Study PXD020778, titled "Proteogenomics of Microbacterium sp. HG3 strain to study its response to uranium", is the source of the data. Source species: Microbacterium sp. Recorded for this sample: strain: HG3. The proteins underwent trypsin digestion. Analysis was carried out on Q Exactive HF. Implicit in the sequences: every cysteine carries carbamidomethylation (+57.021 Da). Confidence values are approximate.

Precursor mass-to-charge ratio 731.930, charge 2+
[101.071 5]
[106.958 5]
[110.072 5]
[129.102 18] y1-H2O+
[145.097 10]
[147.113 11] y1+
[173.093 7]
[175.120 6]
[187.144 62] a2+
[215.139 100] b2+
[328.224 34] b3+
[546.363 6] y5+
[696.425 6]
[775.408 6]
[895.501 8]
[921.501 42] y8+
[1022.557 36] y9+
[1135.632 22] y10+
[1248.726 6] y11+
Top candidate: TLIITPYDKSALK
Confidence: confident
Modified residues: none
Molecular formula: C68H115N15O20
Matched intensity: 85%
Bond coverage: 6 of 12
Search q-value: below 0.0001
Protein match: Ribosome-recycling factor (frr, A0A4Y4B2C8)
Location: 64-76
Precursor neutral mass: 1461.845 Da